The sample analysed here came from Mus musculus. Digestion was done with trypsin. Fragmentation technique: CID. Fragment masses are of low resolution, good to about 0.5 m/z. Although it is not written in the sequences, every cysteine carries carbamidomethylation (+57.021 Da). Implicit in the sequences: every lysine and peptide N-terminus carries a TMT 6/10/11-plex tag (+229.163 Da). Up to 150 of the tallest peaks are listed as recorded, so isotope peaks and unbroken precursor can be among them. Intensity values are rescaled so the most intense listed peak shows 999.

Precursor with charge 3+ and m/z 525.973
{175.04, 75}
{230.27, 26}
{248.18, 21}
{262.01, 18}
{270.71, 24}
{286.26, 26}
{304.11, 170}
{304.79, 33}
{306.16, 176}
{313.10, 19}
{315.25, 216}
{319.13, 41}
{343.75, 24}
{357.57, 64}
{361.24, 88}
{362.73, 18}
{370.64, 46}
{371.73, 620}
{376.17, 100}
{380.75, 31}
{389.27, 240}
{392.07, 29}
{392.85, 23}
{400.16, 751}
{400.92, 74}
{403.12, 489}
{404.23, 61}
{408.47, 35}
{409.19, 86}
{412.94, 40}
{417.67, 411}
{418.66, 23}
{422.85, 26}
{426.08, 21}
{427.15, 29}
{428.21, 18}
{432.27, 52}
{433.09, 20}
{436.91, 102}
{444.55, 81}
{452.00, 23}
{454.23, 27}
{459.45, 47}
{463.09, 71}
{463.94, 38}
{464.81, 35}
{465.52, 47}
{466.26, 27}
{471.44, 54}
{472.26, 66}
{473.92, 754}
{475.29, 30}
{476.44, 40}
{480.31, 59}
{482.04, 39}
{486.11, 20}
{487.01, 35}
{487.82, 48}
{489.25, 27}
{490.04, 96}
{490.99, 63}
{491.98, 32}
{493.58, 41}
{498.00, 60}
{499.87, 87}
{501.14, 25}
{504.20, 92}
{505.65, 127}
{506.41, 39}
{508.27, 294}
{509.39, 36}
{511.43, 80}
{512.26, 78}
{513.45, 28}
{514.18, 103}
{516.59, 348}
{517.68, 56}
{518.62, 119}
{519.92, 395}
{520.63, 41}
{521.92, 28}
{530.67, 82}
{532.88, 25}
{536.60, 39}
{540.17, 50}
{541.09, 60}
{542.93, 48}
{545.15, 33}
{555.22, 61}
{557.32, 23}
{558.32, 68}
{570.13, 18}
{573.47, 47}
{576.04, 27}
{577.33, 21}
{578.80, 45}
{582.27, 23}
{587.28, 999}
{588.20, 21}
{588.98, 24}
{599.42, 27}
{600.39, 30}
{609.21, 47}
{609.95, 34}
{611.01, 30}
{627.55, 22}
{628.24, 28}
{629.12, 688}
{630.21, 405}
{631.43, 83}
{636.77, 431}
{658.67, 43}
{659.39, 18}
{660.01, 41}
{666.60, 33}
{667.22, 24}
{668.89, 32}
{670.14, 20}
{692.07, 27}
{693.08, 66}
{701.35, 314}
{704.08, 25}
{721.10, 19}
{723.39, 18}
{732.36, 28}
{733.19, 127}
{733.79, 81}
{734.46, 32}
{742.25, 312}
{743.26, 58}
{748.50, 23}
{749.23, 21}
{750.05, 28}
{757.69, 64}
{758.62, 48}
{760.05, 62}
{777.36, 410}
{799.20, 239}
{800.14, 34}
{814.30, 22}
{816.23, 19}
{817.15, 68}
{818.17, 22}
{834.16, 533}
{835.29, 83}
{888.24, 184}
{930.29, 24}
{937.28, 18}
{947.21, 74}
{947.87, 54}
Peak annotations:
m/z 175.04: y(1) +R
m/z 304.11: y(2) +E
m/z 403.12: y(3) +V
m/z 777.36: y(6) +FNI
m/z 389.27: y(6)++
m/z 834.16: y(7) +G
m/z 417.67: y(7)++
m/z 629.12: b(4)
m/z 742.25: b(5) +I
m/z 799.20: b(6) +G
m/z 400.16: b(6)++
m/z 473.92: b(7)++ +F
m/z 530.67: b(8)++ +N
m/z 587.28: b(9)++ +I
m/z 636.77: b(10)++ +V
m/z 701.35: b(11)++ +E
m/z 315.25: a(1) or b(4)++
m/z 519.92: parent-H2O+++
m/z 404.23: y(3) isotope
m/z 743.26: b(5) isotope
m/z 800.14: b(6) isotope
m/z 835.29: y(7) isotope
Peptide: LQSAIGFNIVER
Assignment confidence: secure
Alternative assignments: none in contention
Modified residues: only the fixed ones
Chemical formula: C68[13C]4H119N18[15N]O20
Theoretical neutral mass: 1574.8983 Da
Organism: Mus musculus